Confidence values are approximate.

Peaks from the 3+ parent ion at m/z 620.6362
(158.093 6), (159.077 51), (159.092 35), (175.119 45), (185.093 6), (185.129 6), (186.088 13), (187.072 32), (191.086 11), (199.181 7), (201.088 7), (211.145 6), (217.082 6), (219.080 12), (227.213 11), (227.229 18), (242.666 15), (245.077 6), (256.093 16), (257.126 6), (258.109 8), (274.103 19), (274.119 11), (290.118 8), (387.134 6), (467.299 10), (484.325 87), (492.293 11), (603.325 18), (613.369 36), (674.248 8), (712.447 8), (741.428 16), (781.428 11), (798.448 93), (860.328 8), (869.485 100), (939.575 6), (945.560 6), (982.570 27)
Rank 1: DASMAESWLAGQEPLVR
Est. probability: 99%
Modifications: none | Chemical formula: C80H126N22O27S | Precursor error: -0.8 ppm | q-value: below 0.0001 | Protein match: Spectrin beta chain (sptbn2, A0AB32TRJ9)
Fragment ions: 158.093 = y1-NH3, 159.077 = a2, 159.092 = imm W, 175.119 = y1, 185.129 = internal LA, 186.088 = internal GQ, 187.072 = b2, 191.086 = internal SM-CO, 201.088 = internal AE, 211.145 = internal PL, 217.082 = internal ES, 219.080 = internal SM, 242.666 = y4++, 256.093 = b3-H2O, 257.126 = internal AGQ, 258.109 = internal QE, 274.103 = b3, 274.119 = internal SW, 290.118 = internal ASM, 387.134 = b4-H2O, 467.299 = y4-NH3, 484.325 = y4, 613.369 = y5, 674.248 = b7-H2O, 741.428 = y6, 781.428 = y7-NH3, 798.448 = y7, 860.328 = b8-H2O, 869.485 = y8, 982.570 = y9

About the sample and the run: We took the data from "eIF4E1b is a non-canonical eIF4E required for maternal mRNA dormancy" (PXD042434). The biological source of the sample is Danio rerio. The peptides result from digestion with trypsin. Fragmentation was carried out by HCD.